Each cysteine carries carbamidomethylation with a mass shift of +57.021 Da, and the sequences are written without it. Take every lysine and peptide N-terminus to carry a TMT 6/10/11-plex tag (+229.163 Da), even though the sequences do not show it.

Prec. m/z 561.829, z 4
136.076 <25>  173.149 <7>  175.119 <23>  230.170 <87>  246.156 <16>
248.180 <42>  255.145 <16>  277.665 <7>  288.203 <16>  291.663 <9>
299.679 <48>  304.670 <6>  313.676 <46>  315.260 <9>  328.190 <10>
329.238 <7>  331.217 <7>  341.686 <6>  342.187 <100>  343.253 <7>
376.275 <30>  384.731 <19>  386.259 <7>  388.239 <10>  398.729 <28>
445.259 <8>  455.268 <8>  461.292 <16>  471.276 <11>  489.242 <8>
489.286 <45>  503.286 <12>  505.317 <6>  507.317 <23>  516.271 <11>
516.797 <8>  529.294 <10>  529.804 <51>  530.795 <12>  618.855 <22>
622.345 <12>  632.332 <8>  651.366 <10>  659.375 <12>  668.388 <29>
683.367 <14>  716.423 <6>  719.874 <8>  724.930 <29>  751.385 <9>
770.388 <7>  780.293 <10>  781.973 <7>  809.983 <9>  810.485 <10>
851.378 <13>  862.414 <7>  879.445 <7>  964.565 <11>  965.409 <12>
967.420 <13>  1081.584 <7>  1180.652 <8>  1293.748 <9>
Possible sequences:
* TGTHGLLVKQEDMK, probability 99%
Formula: C90[13C]12H173N22[15N]3O28S; Monoisotopic mass: 2243.2916 Da; Intensity explained: 51%; Bonds covered: 13 of 13; Source protein: Alpha-2-macroglobulin (A2M, P01023); Protein positions: 508-521; Order not fixed by the main ion series: none
Ions assigned:
342.187,b5^2+
230.170,whole tag
313.676,b4^2+
489.286,b3
376.275,y1
724.930,y8^2+
668.388,y7^2+
398.729,b6^2+
507.317,y2
618.855,y6^2+
461.292,a3
683.367,b5
622.345,y3
471.276,b3-H2O
810.485,y10^2+ isotope
388.239,b2
809.983,y10^2+
751.385,y4
455.268,b7^2+
879.445,y5
331.217,b1
862.414,y5-NH3
304.670,b4-H2O^2+
716.423,y8-NH3^2+

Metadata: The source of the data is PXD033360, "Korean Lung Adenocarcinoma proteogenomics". The biological source of the sample is Homo sapiens. The sample: material: lung tissue; clinical group: never-smoker lung adenocarcinoma without EGFR or ALK alteration; extract: tryptic peptides, high-pH reversed-phase fraction, global proteome; fraction: 8. The sample was digested using trypsin. The peptide ions were fragmented by HCD; the mass spectrometer was Q Exactive.